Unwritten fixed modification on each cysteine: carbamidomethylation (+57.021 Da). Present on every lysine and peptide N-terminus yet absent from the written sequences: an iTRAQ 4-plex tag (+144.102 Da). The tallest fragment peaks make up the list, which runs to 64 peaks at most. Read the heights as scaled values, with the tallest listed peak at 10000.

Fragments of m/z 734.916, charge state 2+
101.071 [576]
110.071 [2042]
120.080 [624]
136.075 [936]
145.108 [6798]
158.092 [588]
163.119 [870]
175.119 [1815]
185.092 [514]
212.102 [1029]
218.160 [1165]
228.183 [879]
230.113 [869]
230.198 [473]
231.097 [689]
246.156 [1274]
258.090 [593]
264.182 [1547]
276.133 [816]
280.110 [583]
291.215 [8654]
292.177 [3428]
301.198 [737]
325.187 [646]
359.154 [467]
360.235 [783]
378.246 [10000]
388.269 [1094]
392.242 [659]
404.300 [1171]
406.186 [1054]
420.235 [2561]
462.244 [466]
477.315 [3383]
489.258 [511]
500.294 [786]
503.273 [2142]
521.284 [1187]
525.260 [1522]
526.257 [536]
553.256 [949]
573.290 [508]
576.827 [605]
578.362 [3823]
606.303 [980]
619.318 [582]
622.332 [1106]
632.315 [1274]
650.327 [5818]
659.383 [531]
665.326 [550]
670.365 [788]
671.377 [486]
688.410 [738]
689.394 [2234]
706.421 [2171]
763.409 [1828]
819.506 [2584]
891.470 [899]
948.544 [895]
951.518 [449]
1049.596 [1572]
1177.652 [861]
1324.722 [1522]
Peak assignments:
y1 +K: 291.215
y2 +S: 378.246
y3 +V: 477.315
y4 +T: 578.362
y5 +Q: 706.421
y6 +I: 819.506
y7 +E: 948.544
y8 +T: 1049.596
y9 +Q: 1177.652
b1 +F: 292.177
b2 +Q: 420.235
b3 +T: 521.284
b4 +E: 650.327
b5 +I: 763.409
b6 +Q: 891.470
y2-H2O: 360.235
y5-H2O: 688.410
y5-NH3: 689.394
b3-H2O: 503.273
b4-H2O: 632.315
a1: 264.182
a2: 392.242
a4: 622.332
internal QT-H2O: 212.102
internal QT: 230.113
internal TE: 231.097
internal QTE: 359.154
imm. Q: 101.071
imm. F: 120.080
tag ion: 145.108
Call: FQTEIQTVSK, secure
Modifications: only the fixed ones
Theoretical neutral mass: 1467.8177 Da
Intensity explained: 71%
Cleavages seen: 9 of 9
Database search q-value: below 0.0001

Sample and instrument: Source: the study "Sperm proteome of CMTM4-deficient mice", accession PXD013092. Taxon: Mus musculus. The sample: material: sperm; itraq mix: Cmtm4 knockout and wild type. Cleavage enzyme: trypsin. Measured on Q Exactive.